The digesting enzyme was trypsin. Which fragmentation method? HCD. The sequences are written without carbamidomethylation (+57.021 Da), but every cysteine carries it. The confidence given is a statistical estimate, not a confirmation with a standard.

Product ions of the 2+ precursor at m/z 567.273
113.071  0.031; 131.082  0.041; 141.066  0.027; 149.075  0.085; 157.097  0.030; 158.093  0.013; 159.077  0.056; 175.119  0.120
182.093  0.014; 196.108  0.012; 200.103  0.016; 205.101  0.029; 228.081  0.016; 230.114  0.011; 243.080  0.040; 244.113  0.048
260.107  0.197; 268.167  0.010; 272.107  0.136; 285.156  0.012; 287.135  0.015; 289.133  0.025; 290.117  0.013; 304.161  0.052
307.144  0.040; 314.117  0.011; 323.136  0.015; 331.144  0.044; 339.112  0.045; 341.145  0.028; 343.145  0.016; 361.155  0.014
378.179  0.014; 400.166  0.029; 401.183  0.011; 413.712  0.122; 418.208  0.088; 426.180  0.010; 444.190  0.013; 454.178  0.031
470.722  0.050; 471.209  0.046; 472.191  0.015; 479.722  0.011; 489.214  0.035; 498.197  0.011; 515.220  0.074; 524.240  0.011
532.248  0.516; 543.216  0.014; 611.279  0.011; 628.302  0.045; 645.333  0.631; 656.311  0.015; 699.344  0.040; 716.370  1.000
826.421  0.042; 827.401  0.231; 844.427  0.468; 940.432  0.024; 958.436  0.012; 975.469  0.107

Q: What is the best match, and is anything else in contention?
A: GTMQAINNER (99%)

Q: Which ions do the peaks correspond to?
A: 175.119 is y1 | 304.161 is y2 | 418.208 is y3 | 532.248 is y4 | 645.333 is y5 | 716.370 is y6 | 844.427 is y7 | 975.469 is y8 | 159.077 is b2 | 290.117 is b3 | 489.214 is b5 | 158.093 is y1-NH3 | 287.135 is y2-NH3 | 401.183 is y3-NH3 | 515.220 is y4-NH3 | 628.302 is y5-NH3 | 699.344 is y6-NH3 | 826.421 is y7-H2O | 827.401 is y7-NH3 | 413.712 is y7-H2O++ | 958.436 is y8-NH3 | 479.722 is y8-NH3++ | 141.066 is b2-H2O | 272.107 is b3-H2O | 400.166 is b4-H2O | 472.191 is b5-NH3 | 131.082 is a2 | 200.103 is int. QA | 260.107 is int. MQ | 331.144 is int. MQA | 343.145 is int. TMQ-H2O | 361.155 is int. TMQ

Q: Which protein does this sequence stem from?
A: 5-hydroxytryptamine receptor 2C (HTR2C, P28335), residues 298 to 307.

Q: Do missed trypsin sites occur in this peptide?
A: Zero.

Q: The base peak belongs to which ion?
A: For m/z 716.370, the assignment is y6: the last 6 residues (AINNER), charge 1+.

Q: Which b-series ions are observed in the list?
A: b2, b3 and b5.